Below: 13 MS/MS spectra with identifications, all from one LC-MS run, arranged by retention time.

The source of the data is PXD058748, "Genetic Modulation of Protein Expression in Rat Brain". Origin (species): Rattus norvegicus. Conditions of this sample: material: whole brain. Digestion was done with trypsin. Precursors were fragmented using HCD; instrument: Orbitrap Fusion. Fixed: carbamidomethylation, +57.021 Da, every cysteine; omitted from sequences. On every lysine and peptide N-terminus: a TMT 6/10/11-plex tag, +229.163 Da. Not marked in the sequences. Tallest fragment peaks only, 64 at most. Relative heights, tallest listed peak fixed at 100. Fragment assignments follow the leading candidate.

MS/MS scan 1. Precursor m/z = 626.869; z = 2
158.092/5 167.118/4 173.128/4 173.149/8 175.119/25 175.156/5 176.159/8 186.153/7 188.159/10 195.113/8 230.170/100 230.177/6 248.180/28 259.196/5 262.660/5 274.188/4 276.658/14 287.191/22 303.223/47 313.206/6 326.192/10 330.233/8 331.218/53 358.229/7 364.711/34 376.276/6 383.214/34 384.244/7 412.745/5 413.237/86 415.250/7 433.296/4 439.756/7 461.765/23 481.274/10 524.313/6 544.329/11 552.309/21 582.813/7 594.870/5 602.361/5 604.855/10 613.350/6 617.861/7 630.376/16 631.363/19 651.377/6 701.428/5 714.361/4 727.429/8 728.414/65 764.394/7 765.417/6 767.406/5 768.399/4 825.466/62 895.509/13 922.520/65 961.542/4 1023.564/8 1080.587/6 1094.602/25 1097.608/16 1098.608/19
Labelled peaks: [(175.12, "y1 +R"), (274.19, "y2 +V"), (602.36, "y5 +NLT"), (701.43, "y6 +V"), (895.51, "y8 +GH"), (358.23, "b1 +Q"), (415.25, "b2 +G"), (552.31, "b3 +H"), (651.38, "b4 +V"), (326.19, "b4 2+"), (765.42, "b5 +N"), (383.21, "b5 2+"), (439.76, "b6 2+ +L"), (158.09, "y1-NH3"), (961.54, "b7-H2O"), (481.27, "b7-H2O 2+"), (330.23, "a1"), (524.31, "a3"), (617.86, "prec-H2O 2+"), (230.17, "cleaved tag")]
Possible peptides:
* QGHVNLTVR, 99%
PTMs: only the fixed ones
Calculated monoisotopic mass: 1251.7251 Da
Explained intensity: 27%
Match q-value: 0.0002
Stretches of unproven order: none

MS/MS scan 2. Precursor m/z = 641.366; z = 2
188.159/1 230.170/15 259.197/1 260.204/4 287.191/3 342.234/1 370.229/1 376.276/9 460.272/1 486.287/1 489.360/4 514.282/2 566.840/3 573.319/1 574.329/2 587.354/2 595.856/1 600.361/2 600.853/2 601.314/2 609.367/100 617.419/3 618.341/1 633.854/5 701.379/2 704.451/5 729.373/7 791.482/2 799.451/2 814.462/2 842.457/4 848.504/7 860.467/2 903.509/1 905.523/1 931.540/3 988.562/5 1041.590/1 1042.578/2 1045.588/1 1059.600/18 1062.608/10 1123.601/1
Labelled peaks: [(376.28, "y1 +K"), (489.36, "y2 +L"), (617.42, "y3 +Q"), (704.45, "y4 +S"), (791.48, "y5 +S"), (848.50, "y6 +G"), (287.19, "b1 +G"), (931.54, "y7-CH4SO"), (370.23, "b2-CH4SO"), (514.28, "b4-CH4SO"), (601.31, "b5-CH4SO"), (729.37, "b6-CH4SO"), (842.46, "b7-CH4SO"), (259.20, "a1"), (609.37, "prec-CH4SO 2+"), (230.17, "cleaved tag")]
Possible peptides:
* GM[Oxidation]GSSQLK, 90%
PTMs: oxidation on M2
Calculated monoisotopic mass: 1280.7164 Da
Explained intensity: 68%
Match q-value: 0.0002
Stretches of unproven order: none

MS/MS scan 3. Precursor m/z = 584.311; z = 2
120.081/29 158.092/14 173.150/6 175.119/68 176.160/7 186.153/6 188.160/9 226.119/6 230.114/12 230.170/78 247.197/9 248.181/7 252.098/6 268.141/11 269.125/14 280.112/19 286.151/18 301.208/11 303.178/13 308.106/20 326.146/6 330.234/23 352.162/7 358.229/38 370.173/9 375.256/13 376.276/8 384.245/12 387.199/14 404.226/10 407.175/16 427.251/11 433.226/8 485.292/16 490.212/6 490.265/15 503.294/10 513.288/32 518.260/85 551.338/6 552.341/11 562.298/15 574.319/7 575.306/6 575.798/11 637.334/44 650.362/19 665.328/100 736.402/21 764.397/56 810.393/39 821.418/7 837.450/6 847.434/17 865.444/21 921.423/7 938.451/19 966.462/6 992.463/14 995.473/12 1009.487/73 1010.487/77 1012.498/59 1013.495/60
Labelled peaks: [(175.12, "y1 +R"), (303.18, "y2 +Q"), (404.23, "y3 +T"), (503.29, "y4 +V"), (650.36, "y5 +F"), (810.39, "y6 +C"), (358.23, "b1 +Q"), (518.26, "b2 +C"), (665.33, "b3 +F"), (764.40, "b4 +V"), (865.44, "b5 +T"), (158.09, "y1-NH3"), (286.15, "y2-NH3"), (387.20, "y3-NH3"), (847.43, "b5-H2O"), (330.23, "a1"), (490.27, "a2"), (637.33, "a3"), (736.40, "a4"), (837.45, "a5"), (575.31, "prec-H2O 2+"), (575.80, "prec-NH3 2+"), (230.11, "internal TQ"), (280.11, "internal CF-CO"), (308.11, "internal CF"), (407.18, "internal CFV"), (120.08, "imm. F"), (230.17, "cleaved tag")]
Possible peptides:
* QCFVTQR, 99%
PTMs: only the fixed ones
Calculated monoisotopic mass: 1166.6069 Da
Explained intensity: 58%
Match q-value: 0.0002
Stretches of unproven order: none

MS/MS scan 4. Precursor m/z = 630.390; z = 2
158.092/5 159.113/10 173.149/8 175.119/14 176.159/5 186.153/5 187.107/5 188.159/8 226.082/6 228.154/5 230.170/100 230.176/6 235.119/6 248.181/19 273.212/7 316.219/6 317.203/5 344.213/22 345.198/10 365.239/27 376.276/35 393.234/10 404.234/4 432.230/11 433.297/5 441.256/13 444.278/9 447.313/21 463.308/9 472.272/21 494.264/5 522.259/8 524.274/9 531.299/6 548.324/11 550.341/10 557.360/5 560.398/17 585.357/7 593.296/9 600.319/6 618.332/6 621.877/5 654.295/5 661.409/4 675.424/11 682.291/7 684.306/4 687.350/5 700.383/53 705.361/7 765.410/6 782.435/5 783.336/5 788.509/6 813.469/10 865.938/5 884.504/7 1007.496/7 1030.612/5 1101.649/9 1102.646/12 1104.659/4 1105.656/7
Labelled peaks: [(376.28, "y1 +K"), (447.31, "y2 +A"), (560.40, "y3 +I"), (675.42, "y4 +D"), (788.51, "y5 +L"), (344.21, "b1 +N"), (472.27, "b2 +Q"), (585.36, "b3 +L"), (700.38, "b4 +D"), (813.47, "b5 +I"), (884.50, "b6 +A"), (316.22, "a1"), (444.28, "a2"), (557.36, "a3"), (621.88, "prec-NH3 2+"), (230.17, "cleaved tag")]
Possible peptides:
* NQLDIAK, 99%
PTMs: only the fixed ones
Calculated monoisotopic mass: 1258.7651 Da
Explained intensity: 48%
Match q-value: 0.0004
Stretches of unproven order: none

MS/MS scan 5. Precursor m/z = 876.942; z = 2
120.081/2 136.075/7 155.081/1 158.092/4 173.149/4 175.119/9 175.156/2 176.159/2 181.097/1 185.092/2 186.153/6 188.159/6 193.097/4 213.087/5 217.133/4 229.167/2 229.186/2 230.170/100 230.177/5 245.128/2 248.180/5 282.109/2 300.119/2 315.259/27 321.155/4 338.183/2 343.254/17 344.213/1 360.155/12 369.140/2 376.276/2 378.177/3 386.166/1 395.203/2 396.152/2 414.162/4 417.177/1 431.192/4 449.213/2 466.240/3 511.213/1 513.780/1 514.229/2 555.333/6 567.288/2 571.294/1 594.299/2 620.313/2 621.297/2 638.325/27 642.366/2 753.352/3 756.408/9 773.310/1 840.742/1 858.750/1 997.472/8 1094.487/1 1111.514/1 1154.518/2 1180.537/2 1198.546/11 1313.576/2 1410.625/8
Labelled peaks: [(175.12, "y1 +R"), (338.18, "y2 +Y"), (395.20, "y3 +G"), (466.24, "y4 +A"), (567.29, "y5 +T"), (638.33, "y6 +A"), (753.35, "y7 +D"), (997.47, "y9 +PF"), (1111.51, "y10 +N"), (1198.55, "y11 +S"), (1313.58, "y12 +D"), (1410.63, "y13 +P"), (343.25, "b1 +I"), (555.33, "b3 +PD"), (642.37, "b4 +S"), (756.41, "b5 +N"), (158.09, "y1-NH3"), (321.16, "y2-NH3"), (378.18, "y3-NH3"), (449.21, "y4-NH3"), (620.31, "y6-H2O"), (621.30, "y6-NH3"), (1094.49, "y10-NH3"), (1180.54, "y11-H2O"), (315.26, "a1"), (185.09, "internal PD-CO"), (213.09, "internal PD"), (217.13, "internal PF-CO"), (245.13, "internal PF"), (282.11, "internal PDS-H2O"), (300.12, "internal PDS"), (360.16, "internal PFD"), (414.16, "internal PDSN"), (431.19, "internal PFDA"), (511.21, "internal PDSNP"), (120.08, "imm. F"), (136.08, "imm. Y"), (230.17, "cleaved tag")]
Possible peptides:
* IPDSNPFDATAGYR, 99%
PTMs: only the fixed ones
Calculated monoisotopic mass: 1751.8682 Da
Explained intensity: 83%
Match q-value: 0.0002
Stretches of unproven order: P6-F7

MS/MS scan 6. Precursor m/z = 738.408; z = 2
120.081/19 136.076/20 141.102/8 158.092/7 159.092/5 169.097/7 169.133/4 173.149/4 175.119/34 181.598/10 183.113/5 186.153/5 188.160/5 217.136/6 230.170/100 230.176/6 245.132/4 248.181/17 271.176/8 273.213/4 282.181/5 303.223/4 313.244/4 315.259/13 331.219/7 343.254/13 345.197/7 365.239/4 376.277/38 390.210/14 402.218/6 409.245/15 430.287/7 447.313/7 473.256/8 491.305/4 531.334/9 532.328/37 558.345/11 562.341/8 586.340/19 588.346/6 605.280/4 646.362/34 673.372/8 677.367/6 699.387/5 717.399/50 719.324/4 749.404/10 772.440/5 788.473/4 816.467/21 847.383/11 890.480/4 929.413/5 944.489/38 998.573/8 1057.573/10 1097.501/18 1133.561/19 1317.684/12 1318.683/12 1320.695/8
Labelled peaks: [(175.12, "y1 +R"), (532.33, "y4 +LMI"), (890.48, "y8"), (1133.56, "y11 +GGE"), (343.25, "b1 +I"), (586.34, "b4 +GGE"), (673.37, "b5 +S"), (772.44, "b6 +V"), (944.49, "b8 +GD"), (1057.57, "b9 +L"), (158.09, "y1-NH3"), (271.18, "y2-NH3"), (402.22, "y3-NH3"), (315.26, "a1"), (558.35, "a4"), (230.17, "cleaved tag")]
Possible peptides:
* IGGESVGDLMIR, 99%
PTMs: only the fixed ones
Calculated monoisotopic mass: 1474.8017 Da
Explained intensity: 40%
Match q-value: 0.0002
Stretches of unproven order: G2-E4, G7-D8, M10-I11

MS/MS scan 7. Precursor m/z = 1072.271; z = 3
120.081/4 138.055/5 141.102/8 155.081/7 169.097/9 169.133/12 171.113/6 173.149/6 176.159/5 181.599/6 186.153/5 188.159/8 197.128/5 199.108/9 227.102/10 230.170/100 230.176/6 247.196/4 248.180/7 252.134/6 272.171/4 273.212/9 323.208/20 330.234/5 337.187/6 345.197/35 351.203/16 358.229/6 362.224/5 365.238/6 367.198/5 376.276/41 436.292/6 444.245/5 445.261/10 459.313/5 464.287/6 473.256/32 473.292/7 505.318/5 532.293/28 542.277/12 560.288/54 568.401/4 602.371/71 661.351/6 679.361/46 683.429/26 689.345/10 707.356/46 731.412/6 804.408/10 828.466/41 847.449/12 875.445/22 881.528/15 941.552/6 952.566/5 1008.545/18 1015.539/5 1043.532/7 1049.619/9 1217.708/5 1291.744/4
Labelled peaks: [(376.28, "y1 +K"), (505.32, "y2 +E"), (602.37, "y3 +P"), (731.41, "y4 +E"), (828.47, "y5 +P"), (941.55, "y6 +I"), (1291.74, "y10"), (345.20, "b1 +D"), (473.26, "b2 +Q"), (560.29, "b3 +S"), (707.36, "b4 +F"), (804.41, "b5 +P"), (875.45, "b6 +A"), (1043.53, "b8 +PA"), (542.28, "b3-H2O"), (689.35, "b4-H2O"), (445.26, "a2"), (532.29, "a3"), (679.36, "a4"), (847.45, "a6"), (1015.54, "a8"), (141.10, "internal PA-CO"), (155.08, "internal PG"), (169.10, "internal PA"), (169.13, "internal PV-CO"), (171.11, "internal PT-CO"), (197.13, "internal PV"), (199.11, "internal PT"), (227.10, "internal PE"), (252.13, "internal PGP"), (337.19, "internal PAPA"), (351.20, "internal PGPV"), (367.20, "internal PAPT"), (464.29, "internal PGPVI"), (473.29, "internal KD"), (568.40, "internal PLK"), (683.43, "internal PLKD"), (881.53, "internal PTPLKD"), (120.08, "imm. F"), (230.17, "cleaved tag")]
Possible peptides:
* DQSFPAPAPTPLKDPGPVIPEPEK, 99%
PTMs: only the fixed ones
Calculated monoisotopic mass: 3213.7894 Da
Explained intensity: 82%
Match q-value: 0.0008
Stretches of unproven order: P7-A8, P9-D14, P15-V18

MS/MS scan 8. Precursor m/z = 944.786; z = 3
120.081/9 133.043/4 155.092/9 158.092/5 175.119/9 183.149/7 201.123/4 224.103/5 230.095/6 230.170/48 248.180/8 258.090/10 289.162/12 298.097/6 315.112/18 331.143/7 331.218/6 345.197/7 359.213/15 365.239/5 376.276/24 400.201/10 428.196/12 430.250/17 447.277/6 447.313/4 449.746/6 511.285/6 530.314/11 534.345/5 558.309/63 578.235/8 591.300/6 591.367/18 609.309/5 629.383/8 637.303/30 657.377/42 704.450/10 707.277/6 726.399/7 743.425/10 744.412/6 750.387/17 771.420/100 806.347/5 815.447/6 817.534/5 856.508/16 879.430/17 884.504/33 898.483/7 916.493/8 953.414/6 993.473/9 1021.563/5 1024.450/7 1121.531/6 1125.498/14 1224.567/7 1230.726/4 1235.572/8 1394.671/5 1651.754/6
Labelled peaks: [(175.12, "y1 +R"), (289.16, "y3 +GG"), (578.24, "y5 +CE"), (707.28, "y6 +E"), (806.35, "y7 +V"), (953.41, "y8 +F"), (1024.45, "y9 +A"), (1125.50, "y10 +T"), (1224.57, "y11 +V"), (1394.67, "y13 +GL"), (1651.75, "y15 +PC"), (359.21, "b1 +E"), (430.25, "b2 +A"), (558.31, "b3 +Q"), (657.38, "b4 +V"), (771.42, "b5 +N"), (884.50, "b6 +I"), (1021.56, "b7 +H"), (511.29, "b7 2+"), (591.30, "b8 2+ +C"), (158.09, "y1-NH3"), (331.22, "a1"), (530.31, "a3"), (629.38, "a4"), (743.43, "a5"), (856.51, "a6"), (201.12, "internal VT"), (230.10, "internal CP-CO"), (258.09, "internal CP"), (298.10, "internal HC"), (315.11, "internal PCG"), (331.14, "internal CGL"), (428.20, "internal PCGL"), (120.08, "imm. F"), (133.04, "imm. C(cam)"), (230.17, "cleaved tag")]
Possible peptides:
* EAQVNIHCPCGLVTAFVECEGGR, 99%
PTMs: only the fixed ones
Calculated monoisotopic mass: 2831.3356 Da
Explained intensity: 68%
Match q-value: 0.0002
Stretches of unproven order: P9-C10, G11-L12, C19-E20

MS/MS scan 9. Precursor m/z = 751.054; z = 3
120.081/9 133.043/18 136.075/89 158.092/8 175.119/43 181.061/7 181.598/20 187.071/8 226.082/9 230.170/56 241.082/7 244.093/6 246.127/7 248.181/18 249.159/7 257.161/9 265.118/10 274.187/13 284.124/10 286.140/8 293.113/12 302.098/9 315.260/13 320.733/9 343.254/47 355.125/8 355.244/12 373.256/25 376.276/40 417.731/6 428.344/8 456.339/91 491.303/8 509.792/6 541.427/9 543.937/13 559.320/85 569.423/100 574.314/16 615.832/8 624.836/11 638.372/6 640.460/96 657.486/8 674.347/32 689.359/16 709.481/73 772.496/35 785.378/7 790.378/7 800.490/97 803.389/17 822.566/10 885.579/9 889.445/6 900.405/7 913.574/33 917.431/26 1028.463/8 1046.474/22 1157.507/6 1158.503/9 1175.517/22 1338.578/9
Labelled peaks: [(175.12, "y1 +R"), (274.19, "y2 +V"), (373.26, "y3 +V"), (559.32, "y5 +GE"), (674.35, "y6 +D"), (803.39, "y7 +E"), (917.43, "y8 +N"), (1046.47, "y9 +E"), (1175.52, "y10 +E"), (1338.58, "y11 +Y"), (343.25, "b1 +I"), (456.34, "b2 +L"), (569.42, "b3 +I"), (640.46, "b4 +A"), (800.49, "b5 +C"), (913.57, "b6 +L"), (158.09, "y1-NH3"), (257.16, "y2-NH3"), (355.24, "y3-H2O"), (785.38, "y7-H2O"), (900.41, "y8-NH3"), (1028.46, "y9-H2O"), (1157.51, "y10-H2O"), (315.26, "a1"), (428.34, "a2"), (541.43, "a3"), (772.50, "a5"), (885.58, "a6"), (187.07, "internal GE"), (226.08, "internal EN-H2O"), (244.09, "internal EN"), (265.12, "internal YE-CO"), (286.14, "internal GEV"), (293.11, "internal YE"), (302.10, "internal EDG"), (133.04, "imm. C(cam)"), (136.08, "imm. Y"), (230.17, "cleaved tag")]
Possible peptides:
* ILIACLYEENEDGEVVR, 99%
PTMs: only the fixed ones
Calculated monoisotopic mass: 2250.1405 Da
Explained intensity: 76%
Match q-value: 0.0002
Stretches of unproven order: G13-E14

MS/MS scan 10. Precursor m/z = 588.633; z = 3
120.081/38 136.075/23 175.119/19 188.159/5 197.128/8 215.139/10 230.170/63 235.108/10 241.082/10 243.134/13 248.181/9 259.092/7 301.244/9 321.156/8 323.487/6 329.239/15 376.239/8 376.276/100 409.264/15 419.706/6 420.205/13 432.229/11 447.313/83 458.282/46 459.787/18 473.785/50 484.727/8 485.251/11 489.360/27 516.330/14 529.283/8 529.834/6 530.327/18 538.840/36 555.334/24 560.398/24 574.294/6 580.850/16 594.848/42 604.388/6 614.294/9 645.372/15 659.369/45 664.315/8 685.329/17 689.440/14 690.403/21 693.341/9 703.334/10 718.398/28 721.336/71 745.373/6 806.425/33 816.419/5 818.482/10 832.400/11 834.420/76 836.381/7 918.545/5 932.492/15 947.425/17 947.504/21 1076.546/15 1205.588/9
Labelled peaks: [(175.12, "y1 +R"), (485.25, "y3 +FY"), (614.29, "y4 +E"), (685.33, "y5 +A"), (832.40, "y6 +F"), (947.43, "y7 +D"), (329.24, "b1 +V"), (458.28, "b2 +E"), (555.33, "b3 +P"), (718.40, "b4 +Y"), (932.49, "b6 +VD"), (321.16, "y2-NH3"), (301.24, "a1"), (690.40, "a4"), (120.08, "imm. F"), (136.08, "imm. Y"), (230.17, "cleaved tag")]
Possible peptides:
* VEPYVDFAEFYR, 99%
PTMs: only the fixed ones
Calculated monoisotopic mass: 1762.8769 Da
Explained intensity: 28%
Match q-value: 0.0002
Stretches of unproven order: F10-Y11

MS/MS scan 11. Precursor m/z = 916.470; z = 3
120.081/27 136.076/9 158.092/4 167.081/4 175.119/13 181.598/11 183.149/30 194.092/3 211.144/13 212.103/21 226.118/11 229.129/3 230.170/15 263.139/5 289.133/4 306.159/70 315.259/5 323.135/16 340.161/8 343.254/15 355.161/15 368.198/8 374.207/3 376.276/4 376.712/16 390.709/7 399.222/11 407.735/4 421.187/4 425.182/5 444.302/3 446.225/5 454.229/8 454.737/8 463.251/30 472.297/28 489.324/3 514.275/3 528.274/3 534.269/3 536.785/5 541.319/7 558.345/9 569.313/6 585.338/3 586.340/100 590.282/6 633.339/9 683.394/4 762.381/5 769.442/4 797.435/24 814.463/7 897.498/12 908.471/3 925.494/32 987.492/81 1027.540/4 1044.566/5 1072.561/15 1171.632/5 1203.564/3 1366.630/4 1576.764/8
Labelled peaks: [(175.12, "y1 +R"), (306.16, "y2 +M"), (421.19, "y3 +D"), (534.27, "y4 +L"), (633.34, "y5 +V"), (762.38, "y6 +E"), (987.49, "y8 +PQ"), (1203.56, "y10 +TD"), (1366.63, "y11 +Y"), (1576.76, "y13 +PL"), (343.25, "b1 +I"), (472.30, "b2 +E"), (586.34, "b3 +N"), (683.39, "b4 +P"), (797.44, "b5 +N"), (925.49, "b6 +Q"), (1072.56, "b7 +F"), (1171.63, "b8 +V"), (158.09, "y1-NH3"), (289.13, "y2-NH3"), (569.31, "b3-NH3"), (908.47, "b6-NH3"), (315.26, "a1"), (444.30, "a2"), (558.35, "a3"), (769.44, "a5"), (897.50, "a6"), (1044.57, "a7"), (183.15, "internal PL-CO"), (211.14, "internal PL"), (212.10, "internal NP"), (226.12, "internal PQ"), (340.16, "internal PNQ"), (355.16, "internal PQE"), (374.21, "internal PLY"), (454.23, "internal PQEV"), (590.28, "internal PLYTD"), (120.08, "imm. F"), (136.08, "imm. Y"), (230.17, "cleaved tag")]
Possible peptides:
* IENPNQFVPLYTDPQEVLDMR, 99%
PTMs: only the fixed ones
Calculated monoisotopic mass: 2746.3839 Da
Explained intensity: 79%
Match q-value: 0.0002
Stretches of unproven order: P9-L10, T12-D13, P14-Q15

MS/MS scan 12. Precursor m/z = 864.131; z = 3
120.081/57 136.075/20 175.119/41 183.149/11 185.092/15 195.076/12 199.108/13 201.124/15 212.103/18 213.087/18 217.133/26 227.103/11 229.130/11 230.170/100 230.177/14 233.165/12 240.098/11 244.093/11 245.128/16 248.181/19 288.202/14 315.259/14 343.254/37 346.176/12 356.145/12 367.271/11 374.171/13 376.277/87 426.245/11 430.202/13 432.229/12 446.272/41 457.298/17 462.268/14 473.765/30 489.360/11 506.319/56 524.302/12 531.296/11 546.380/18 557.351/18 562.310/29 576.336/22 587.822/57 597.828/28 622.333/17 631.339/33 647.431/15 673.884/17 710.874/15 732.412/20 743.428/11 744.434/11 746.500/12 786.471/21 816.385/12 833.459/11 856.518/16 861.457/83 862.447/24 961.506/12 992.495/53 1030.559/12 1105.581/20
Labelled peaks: [(175.12, "y1 +R"), (1030.56, "y9"), (432.23, "b2 +SD"), (531.30, "b3 +V"), (862.45, "b6 +TET"), (961.51, "b7 +V"), (230.17, "cleaved tag")]
Possible peptides:
* SDVTETVVTGTQLSQLIEGLDR, 90%
PTMs: only the fixed ones
Calculated monoisotopic mass: 2589.3700 Da
Explained intensity: 14%
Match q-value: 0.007
Stretches of unproven order: S1-D2, T4-T6, V8-L13, S14-D21

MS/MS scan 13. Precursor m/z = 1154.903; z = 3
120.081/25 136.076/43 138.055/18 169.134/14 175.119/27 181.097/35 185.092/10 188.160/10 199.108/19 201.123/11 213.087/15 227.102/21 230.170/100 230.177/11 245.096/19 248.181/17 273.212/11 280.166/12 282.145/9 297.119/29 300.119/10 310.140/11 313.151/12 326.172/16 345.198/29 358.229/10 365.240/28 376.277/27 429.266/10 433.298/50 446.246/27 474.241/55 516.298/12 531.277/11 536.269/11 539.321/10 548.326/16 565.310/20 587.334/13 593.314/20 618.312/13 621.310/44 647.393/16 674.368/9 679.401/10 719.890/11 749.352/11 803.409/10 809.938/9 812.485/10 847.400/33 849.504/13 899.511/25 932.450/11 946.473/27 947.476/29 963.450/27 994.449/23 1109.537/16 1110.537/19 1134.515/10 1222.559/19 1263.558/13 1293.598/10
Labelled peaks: [(175.12, "y1 +R"), (899.51, "y8"), (679.40, "y12 2+"), (358.23, "b1 +Q"), (429.27, "b2 +A"), (516.30, "b3 +S"), (587.33, "b4 +A"), (674.37, "b5 +S"), (803.41, "b6 +E"), (932.45, "b7 +E"), (1134.52, "b9 +SD"), (1263.56, "b10 +E"), (120.08, "imm. F"), (230.17, "cleaved tag")]
Possible peptides:
* QASASEESDEMPVPDSESVFVIPGSALLWR, 90%
PTMs: only the fixed ones
Calculated monoisotopic mass: 3461.6864 Da
Explained intensity: 22%
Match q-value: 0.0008
Stretches of unproven order: S8-D9, M11-S18, V19-I22, P23-W29